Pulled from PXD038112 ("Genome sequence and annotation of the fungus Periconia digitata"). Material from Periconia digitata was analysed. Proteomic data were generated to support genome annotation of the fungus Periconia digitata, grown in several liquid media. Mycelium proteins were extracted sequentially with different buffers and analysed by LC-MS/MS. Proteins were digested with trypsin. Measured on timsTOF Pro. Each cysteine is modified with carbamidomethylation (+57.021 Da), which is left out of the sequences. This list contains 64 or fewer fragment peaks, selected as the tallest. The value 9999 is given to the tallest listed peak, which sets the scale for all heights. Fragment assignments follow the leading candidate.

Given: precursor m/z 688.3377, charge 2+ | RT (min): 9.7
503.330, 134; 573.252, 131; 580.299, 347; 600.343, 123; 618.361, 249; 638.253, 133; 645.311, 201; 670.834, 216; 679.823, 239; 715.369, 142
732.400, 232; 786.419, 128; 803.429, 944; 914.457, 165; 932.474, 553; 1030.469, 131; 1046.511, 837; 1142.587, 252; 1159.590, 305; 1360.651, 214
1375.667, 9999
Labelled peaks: y4 = 503.330, y5 = 618.361, y6 = 732.400, y7 = 803.429, y8 = 932.474, y9 = 1046.511, y10 = 1159.590, y10++ = 580.299, b5 = 573.252, y5-H2O = 600.343, y6-NH3 = 715.369, y7-NH3 = 786.419, y8-H2O = 914.457, y10-NH3 = 1142.587, parent-NH3++ = 679.823, parent = 1375.667
Peptide call: SELNEANDTVKR
Match confidence: 99%
Mods: none | Theoretical neutral mass: 1374.6739 Da | Share of listed intensity explained: 94% | From protein: Uncharacterized protein (PDIGIT_LOCUS7175, A0A9W4UFV2) | Position in protein: 206-217 | Protein's organism: Periconia digitata | Order taken from the database: S1-E2, T9-R12